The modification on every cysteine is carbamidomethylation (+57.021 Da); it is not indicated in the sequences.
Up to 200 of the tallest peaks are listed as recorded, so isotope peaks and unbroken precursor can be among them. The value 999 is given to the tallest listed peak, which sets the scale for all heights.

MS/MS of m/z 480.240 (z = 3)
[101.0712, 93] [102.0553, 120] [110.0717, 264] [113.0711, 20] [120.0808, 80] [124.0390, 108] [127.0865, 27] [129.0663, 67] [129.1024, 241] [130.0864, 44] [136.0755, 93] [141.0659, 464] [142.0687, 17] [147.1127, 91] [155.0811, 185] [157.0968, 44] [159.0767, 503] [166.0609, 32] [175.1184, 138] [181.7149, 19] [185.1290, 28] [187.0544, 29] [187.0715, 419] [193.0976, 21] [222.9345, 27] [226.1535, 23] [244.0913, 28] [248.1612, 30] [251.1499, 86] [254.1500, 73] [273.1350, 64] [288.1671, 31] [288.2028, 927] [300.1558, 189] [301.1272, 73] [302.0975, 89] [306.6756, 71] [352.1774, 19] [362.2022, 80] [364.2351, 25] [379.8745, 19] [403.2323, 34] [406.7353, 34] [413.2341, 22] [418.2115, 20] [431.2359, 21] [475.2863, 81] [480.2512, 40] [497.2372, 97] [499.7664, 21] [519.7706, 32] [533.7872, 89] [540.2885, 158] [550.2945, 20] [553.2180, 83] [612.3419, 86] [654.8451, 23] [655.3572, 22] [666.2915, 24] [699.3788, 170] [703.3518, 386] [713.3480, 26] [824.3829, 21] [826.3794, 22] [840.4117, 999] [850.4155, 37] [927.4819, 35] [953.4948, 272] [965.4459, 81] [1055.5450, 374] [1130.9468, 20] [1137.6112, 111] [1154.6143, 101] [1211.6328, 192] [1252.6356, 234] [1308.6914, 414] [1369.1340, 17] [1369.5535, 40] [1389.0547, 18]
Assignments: 175.1184 y1, 288.2028 y2, 403.2323 y3, 540.2885 y4, 703.3518 y5, 352.1774 y5++, 840.4117 y6, 953.4948 y7, 533.7872 y8++, 1137.6112 y9, 379.8745 y9+++, 1252.6356 y10, 187.0715 b2, 302.0975 b3, 159.0767 a2, 185.1290 int(AL), 251.1499 int(IH), 273.1350 int(HY-CO), 300.1558 int(DAL), 301.1272 int(HY), 364.2351 int(LIH), 553.2180 int(HYHD), 102.0553 Imm-E, 110.0717 Imm-H, 136.0755 Imm-Y
Proposed peptide: GEDALIHYHDLR
Confidence: 99%
Calculated mass: 1437.7001 Da
Matched intensity: 57%
From protein: Major facilitator superfamily (MFS) profile domain-containing protein (SMACR_08346, A0A8S8ZNA1)
Location: 285-296
Species: Sordaria macrospora
Observed mass: 1437.698 Da
Order not shown by the fragments: G1-E2

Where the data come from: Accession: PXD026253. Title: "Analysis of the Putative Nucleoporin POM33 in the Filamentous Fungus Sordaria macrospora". Species: Sordaria macrospora. Conditions of this sample: material: mycelium; medium: biomalt maize medium (BMM), liquid; time: 3 days growth; extract: anti-TagRFP-T pulldown, in-gel tryptic digest. Enzyme used for proteolysis: trypsin. MS/MS acquired on Q Exactive HF. Fragments with a clear isotope pattern were recalculated as singly charged ions.